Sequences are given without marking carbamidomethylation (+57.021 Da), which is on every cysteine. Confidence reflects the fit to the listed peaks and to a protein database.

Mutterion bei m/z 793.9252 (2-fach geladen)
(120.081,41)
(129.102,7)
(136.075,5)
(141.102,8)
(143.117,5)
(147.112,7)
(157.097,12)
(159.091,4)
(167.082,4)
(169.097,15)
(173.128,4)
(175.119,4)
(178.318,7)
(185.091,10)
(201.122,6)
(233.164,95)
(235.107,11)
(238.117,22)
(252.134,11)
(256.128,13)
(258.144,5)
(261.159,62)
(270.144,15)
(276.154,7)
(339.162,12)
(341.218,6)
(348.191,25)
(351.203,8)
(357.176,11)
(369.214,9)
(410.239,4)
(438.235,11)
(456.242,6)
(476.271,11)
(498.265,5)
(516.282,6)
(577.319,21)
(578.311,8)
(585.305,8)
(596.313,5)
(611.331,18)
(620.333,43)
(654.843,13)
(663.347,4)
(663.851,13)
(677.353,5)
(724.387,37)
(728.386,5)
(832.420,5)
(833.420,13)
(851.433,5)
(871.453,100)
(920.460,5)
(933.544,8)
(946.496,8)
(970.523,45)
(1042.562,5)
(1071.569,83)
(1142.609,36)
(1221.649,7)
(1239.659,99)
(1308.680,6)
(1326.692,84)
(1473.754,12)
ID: IFSPATVFFTSIEK, 99%
Mods: none | Molecular formula: C77H115N15O21 | Error: -2.1 ppm | Bonds covered: 12 of 13 | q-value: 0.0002 | Precursor neutral mass: 1585.836 Da
Interpreted peaks:
147.112,y1
276.154,y2
476.271,y4
577.319,y5
724.387,y6
871.453,y7
970.523,y8
1071.569,y9
1142.609,y10
1239.659,y11
620.333,y11²⁺
1326.692,y12
663.851,y12²⁺
1473.754,y13
261.159,b2
348.191,b3
516.282,b5
129.102,y1-H2O
258.144,y2-H2O
1221.649,y11-H2O
611.331,y11-H2O²⁺
1308.680,y12-H2O
654.843,y12-H2O²⁺
498.265,b5-H2O
233.164,a2
141.102,int. PA-CO
157.097,int. SP-CO
167.082,int. SP-H2O
169.097,int. PA
173.128,int. TV-CO
185.091,int. SP
201.122,int. TV
235.107,int. FS
238.117,int. SPA-H2O
252.134,int. PAT-H2O
256.128,int. SPA
270.144,int. PAT
357.176,int. SPAT
369.214,int. PATV
663.347,int. PATVFF
120.081,immonium F

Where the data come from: Proteins were digested with trypsin. Fragment spectra were generated by HCD and measured on LTQ Orbitrap Elite.